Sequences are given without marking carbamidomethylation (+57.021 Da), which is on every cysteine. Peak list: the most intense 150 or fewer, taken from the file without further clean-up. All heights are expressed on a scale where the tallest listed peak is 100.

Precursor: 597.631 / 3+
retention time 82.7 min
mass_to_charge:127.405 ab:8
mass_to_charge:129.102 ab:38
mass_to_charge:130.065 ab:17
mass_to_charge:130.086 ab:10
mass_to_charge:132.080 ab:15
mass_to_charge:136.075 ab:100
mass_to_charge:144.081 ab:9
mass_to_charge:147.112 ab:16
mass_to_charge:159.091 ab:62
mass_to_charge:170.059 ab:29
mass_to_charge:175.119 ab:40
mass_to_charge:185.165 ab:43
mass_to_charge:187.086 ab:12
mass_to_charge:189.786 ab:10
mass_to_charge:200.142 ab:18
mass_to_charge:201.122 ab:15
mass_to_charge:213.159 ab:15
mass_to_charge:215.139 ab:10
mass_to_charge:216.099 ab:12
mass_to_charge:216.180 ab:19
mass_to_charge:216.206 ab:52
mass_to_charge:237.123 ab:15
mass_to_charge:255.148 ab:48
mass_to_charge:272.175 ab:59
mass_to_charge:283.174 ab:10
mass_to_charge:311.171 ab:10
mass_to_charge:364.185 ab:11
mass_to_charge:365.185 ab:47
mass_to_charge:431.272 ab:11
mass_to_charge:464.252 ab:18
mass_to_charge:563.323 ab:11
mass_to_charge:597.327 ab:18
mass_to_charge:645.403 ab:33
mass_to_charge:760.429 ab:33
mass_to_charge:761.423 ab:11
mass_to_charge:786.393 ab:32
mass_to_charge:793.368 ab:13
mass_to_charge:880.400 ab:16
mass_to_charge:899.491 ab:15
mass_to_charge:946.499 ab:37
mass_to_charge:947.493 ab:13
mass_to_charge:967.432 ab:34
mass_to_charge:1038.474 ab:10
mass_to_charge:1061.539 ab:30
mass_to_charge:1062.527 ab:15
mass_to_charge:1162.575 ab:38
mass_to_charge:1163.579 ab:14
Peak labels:
147.11,y1
365.19,y3
464.25,y4
563.32,y5
793.37,y7
880.40,y8
967.43,y9
1038.47,y10
213.16,b2
129.10,y1-18
130.09,y1-17
185.17,a2
136.08,imm Y
Call: VLITYYASSDDVVSMK 0.90
Bonds covered: 9 of 15 | Protein: HlyD family efflux transporter periplasmic adaptor subunit (IGS65_006445, A0AAX1K0S8) | Location: 199-214 | Protein's organism: Streptococcus mutans | Precursor neutral mass: 1789.871 Da | Order not shown by the fragments: V1-L2, I3-Y6, S14-M15

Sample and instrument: Species of origin: Streptococcus mutans serotype C. Recorded for this sample: material: cytoplasmic membrane; medium: Terleckyj defined medium; genotype: srtA deletion. The protein sample was treated with trypsin for digestion. MS/MS acquired on Q Exactive HF.